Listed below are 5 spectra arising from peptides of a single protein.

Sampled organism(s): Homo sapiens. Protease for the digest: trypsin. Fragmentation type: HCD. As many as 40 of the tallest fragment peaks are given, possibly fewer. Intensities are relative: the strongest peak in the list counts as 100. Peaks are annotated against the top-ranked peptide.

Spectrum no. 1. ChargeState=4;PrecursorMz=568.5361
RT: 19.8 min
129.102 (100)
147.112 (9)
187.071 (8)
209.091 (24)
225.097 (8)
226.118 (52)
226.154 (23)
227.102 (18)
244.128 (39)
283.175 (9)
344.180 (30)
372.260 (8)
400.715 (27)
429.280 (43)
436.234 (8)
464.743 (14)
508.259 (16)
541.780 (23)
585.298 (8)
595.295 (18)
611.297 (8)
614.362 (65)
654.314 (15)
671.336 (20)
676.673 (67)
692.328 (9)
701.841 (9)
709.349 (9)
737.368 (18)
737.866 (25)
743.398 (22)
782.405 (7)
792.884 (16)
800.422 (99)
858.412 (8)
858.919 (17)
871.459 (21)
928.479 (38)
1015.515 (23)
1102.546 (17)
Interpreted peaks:
y1 147.11
y3 372.26
y4 429.28
y6 614.36
y7 743.40
y8 800.42
y8^2+ 400.72
y9 871.46
y9^2+ 436.23
y10 928.48
y10^2+ 464.74
y11 1015.52
y11^2+ 508.26
y12 1102.55
y13^2+ 595.30
y17^2+ 737.37
y19^2+ 858.41
y22^3+ 676.67
b2 244.13
b11^2+ 541.78
b12^2+ 585.30
y1-H2O 129.10
y8-H2O 782.41
y15-H2O^2+ 671.34
y18-NH3^2+ 792.88
b2-H2O 226.12
b2-NH3 227.10
b15-NH3^2+ 692.33
int GE 187.07
int PK 226.15
int GPK 283.18
y17^2+ M+1 737.87
Rank 1: KDPSKNQGGGLSSSGAGEGQGPKK (firm)

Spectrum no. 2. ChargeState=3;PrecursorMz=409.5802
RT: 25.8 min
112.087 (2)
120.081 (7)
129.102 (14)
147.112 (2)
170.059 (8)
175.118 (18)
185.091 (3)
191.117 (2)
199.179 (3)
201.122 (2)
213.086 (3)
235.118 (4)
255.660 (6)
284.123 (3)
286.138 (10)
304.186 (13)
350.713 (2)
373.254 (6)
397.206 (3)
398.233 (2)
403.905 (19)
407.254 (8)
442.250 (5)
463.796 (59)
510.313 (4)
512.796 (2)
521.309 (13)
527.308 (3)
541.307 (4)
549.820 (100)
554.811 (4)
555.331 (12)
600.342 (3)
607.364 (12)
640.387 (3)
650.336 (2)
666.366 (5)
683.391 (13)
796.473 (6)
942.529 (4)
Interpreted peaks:
y1 175.12
y5^2+ 350.71
y6^2+ 407.25
y7^2+ 463.80
y8^2+ 521.31
y9^2+ 549.82
y3-NH3 442.25
y4-NH3 555.33
y5-NH3 683.39
y6-NH3 796.47
y8-NH3^2+ 512.80
y9-NH3^2+ 541.31
b3-NH3 284.12
b4-NH3 397.21
p-NH3^3+ 403.91
int GDI 286.14
imm R-NH3 112.09
Rank 1: KGDIIQLQRR (firm)

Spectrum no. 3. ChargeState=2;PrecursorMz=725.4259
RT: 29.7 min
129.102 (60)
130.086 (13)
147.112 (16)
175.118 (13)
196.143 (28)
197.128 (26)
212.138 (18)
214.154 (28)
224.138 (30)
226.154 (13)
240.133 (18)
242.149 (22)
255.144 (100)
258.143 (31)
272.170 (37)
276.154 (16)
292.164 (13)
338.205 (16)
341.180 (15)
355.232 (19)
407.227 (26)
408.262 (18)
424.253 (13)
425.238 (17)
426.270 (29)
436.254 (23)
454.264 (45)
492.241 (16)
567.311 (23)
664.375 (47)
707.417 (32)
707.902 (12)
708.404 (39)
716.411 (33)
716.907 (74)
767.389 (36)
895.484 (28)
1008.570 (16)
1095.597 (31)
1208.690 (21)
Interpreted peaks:
y1 147.11
y2 276.15
y4 567.31
y6 767.39
y7 895.48
y8 1008.57
y9 1095.60
y10 1208.69
b2 242.15
b3 355.23
y1-H2O 129.10
y1-NH3 130.09
y2-H2O 258.14
b2-H2O 224.14
b3-NH3 338.21
b4-H2O 424.25
b4-NH3 425.24
a2 214.15
p-H2O^2+ 716.41
p-NH3^2+ 716.91
int YK 292.16
int KAEY 492.24
Rank 1: QLLSLKAEYKEK (good)

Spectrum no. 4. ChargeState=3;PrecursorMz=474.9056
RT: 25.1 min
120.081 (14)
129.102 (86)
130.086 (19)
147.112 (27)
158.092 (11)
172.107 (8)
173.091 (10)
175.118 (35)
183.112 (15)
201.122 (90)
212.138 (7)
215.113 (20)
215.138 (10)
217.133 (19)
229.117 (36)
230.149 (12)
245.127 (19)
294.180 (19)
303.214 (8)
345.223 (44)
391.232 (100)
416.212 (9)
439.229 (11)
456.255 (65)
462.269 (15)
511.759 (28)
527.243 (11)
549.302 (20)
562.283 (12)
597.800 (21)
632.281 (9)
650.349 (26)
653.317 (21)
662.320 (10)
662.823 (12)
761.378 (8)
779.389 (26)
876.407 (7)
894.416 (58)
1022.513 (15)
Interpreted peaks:
y1 147.11
y2 294.18
y3 391.23
y4 462.27
y5 549.30
y6 650.35
y7 779.39
y8 894.42
y9 1022.51
y9^2+ 511.76
y10^2+ 562.28
y11^2+ 597.80
y12^2+ 662.32
b2 229.12
y1-H2O 129.10
y1-NH3 130.09
y7-H2O 761.38
y8-H2O 876.41
y12-H2O^2+ 653.32
a2 201.12
int AT 173.09
int TK-H2O 212.14
int PF-CO 217.13
int TK 230.15
int PF 245.13
int ATKN[Deamidated] 416.21
imm F 120.08
y12^2+ M+1 662.82
Rank 1: VEATKN[Deamidated]ETSAPFK (firm)

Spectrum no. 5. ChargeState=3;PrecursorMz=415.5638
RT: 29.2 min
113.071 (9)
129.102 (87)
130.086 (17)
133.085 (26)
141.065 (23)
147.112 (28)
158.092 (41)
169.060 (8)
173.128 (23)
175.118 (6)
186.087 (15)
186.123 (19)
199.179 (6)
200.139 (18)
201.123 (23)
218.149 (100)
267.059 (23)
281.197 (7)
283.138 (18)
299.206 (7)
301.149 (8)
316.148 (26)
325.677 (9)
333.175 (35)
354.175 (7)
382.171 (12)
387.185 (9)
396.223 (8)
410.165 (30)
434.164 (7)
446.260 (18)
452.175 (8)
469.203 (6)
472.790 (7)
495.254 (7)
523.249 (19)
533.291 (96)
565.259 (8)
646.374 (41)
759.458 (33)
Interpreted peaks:
y1 147.11
y2 218.15
y3 333.18
y4 446.26
y5 533.29
y6 646.37
y7 759.46
y9^2+ 472.79
b2 186.09
y1-H2O 129.10
y1-NH3 130.09
y2-H2O 200.14
y2-NH3 201.12
y3-NH3 316.15
b2-NH3 169.06
b5-NH3 469.20
a2 158.09
int GK 186.12
int GKI 299.21
int DGK 301.15
int SLDA 387.19
Rank 1: NADGKIISLDAK (firm)

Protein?
Bifunctional glutamate/proline--tRNA ligase (EPRS1, P07814).